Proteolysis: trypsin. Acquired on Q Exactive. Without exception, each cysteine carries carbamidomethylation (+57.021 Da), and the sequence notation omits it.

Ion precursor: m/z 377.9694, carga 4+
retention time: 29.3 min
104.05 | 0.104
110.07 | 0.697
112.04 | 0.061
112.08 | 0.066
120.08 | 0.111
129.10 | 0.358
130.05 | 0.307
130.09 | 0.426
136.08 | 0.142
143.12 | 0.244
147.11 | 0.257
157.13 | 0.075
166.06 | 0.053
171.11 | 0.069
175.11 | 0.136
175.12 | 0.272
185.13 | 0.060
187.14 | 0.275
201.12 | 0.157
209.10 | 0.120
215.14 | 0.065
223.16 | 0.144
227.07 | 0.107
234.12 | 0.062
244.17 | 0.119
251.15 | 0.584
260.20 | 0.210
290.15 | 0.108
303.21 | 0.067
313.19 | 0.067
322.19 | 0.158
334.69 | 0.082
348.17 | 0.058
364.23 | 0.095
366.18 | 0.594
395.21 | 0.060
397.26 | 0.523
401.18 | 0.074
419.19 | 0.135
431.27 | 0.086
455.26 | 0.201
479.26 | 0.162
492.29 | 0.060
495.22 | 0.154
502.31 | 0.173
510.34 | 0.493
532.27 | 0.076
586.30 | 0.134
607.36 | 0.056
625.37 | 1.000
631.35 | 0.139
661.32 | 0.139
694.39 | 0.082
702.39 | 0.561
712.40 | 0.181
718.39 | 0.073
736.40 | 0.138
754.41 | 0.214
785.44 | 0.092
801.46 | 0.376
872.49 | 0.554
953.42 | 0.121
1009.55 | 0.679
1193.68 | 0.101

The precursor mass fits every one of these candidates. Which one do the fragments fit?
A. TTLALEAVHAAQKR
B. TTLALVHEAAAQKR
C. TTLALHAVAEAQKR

C (TTLALHAVAEAQKR). Totals of matched b and y ions: 6 for A, 6 for B and 10 for C.

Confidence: 99%
Assignments: [(110.07, "H immonium"), (1009.55, "y9"), (702.39, "y6"), (872.49, "y8"), (801.46, "y7"), (175.12, "y1"), (502.31, "y4"), (322.19, "ALH internal"), (631.35, "y5"), (175.11, "a2"), (1193.68, "y11"), (431.27, "y3"), (303.21, "y2")]